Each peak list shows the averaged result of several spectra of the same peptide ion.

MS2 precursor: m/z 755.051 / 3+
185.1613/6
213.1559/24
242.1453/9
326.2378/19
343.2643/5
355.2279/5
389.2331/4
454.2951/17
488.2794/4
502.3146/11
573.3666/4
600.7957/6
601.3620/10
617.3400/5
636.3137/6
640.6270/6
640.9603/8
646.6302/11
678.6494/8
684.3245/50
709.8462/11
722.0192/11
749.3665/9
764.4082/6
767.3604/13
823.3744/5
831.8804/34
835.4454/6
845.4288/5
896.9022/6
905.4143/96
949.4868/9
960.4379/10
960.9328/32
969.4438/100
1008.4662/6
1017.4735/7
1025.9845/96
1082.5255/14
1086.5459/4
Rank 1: VLIQFEDFANHNAFDLLEK
Reliability: 0.99
Modifications: none | Calculated mass: 2262.1321 Da | Residues the ladder does not order: L17-K19
Fragment matches: 389.2331 y3 +LEK, 502.3146 y4 +L, 617.3400 y5 +D, 764.4082 y6 +F, 835.4454 y7 +A, 949.4868 y8 +N, 1086.5459 y9 +H, 600.7957 y10^2 +N, 636.3137 y11^2 +A, 709.8462 y12^2 +F, 767.3604 y13^2 +D, 831.8804 y14^2 +E, 905.4143 y15^2 +F, 969.4438 y16^2 +Q, 646.6302 y16^3, 1025.9845 y17^2 +I, 684.3245 y17^3, 1082.5255 y18^2 +L, 722.0192 y18^3, 213.1559 b2 +VL, 326.2378 b3 +I, 454.2951 b4 +Q, 601.3620 b5 +F, 845.4288 b7 +ED, 823.3744 y14-NH3^2, 896.9022 y15-NH3^2, 960.4379 y16-H2O^2, 960.9328 y16-NH3^2, 1017.4735 y17-NH3^2, 185.1613 a2, 573.3666 a5, 749.3665 prec-NH3^3, 242.1453 internal IQ, 355.2279 internal LIQ

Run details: Origin (species): Zea mays. Fragmentation: CID.